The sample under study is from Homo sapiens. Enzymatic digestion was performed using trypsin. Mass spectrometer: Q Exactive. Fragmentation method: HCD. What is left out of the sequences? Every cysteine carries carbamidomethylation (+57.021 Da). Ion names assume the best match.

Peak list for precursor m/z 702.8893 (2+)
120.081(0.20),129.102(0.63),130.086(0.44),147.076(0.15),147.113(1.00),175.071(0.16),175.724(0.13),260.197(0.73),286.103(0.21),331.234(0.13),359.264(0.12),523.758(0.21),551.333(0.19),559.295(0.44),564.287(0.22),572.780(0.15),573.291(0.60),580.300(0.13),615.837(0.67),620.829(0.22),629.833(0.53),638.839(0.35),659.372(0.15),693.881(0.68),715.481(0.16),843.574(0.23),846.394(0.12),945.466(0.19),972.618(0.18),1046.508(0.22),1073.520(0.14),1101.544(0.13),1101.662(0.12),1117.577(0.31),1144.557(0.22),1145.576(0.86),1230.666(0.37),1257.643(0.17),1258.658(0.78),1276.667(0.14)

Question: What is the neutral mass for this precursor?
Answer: 1403.764 Da; that is (m/z − 1.00728) times 2.

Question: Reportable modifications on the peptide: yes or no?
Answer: No modifications to list.

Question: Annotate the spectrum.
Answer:
147.113 y1 +K
260.197 y2 +I
359.264 y3 +V
715.481 y6 +RVT
843.574 y7 +K
972.618 y8 +E
1101.662 y9 +E
551.333 y9^2
659.372 y11^2 +SE
175.071 b2 +SS
846.394 b7
945.466 b8 +V
1046.508 b9 +T
523.758 b9^2
1145.576 b10 +V
573.291 b10^2
1258.658 b11 +I
629.833 b11^2
129.102 y1-18
130.086 y1-17
286.103 b3-18
564.287 b10-18^2
620.829 b11-18^2
147.076 a2
1117.577 a10
1230.666 a11
693.881 precursor-18^2

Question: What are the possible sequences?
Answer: SSEEEKRVTVIK [confident, 99%]

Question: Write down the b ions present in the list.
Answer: b2, b7, b8, b9, b10 and b11.

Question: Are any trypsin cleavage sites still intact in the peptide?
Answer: 2 left uncut: after K6 and R7.

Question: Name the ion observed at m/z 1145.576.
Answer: The ion b10 gives the peak at m/z 1145.576; it corresponds to the first 10 residues (SSEEEKRVTV), charge 1+.

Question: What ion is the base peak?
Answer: The ion at m/z 147.113 is y1, corresponding to the last residue (K), charge 1+.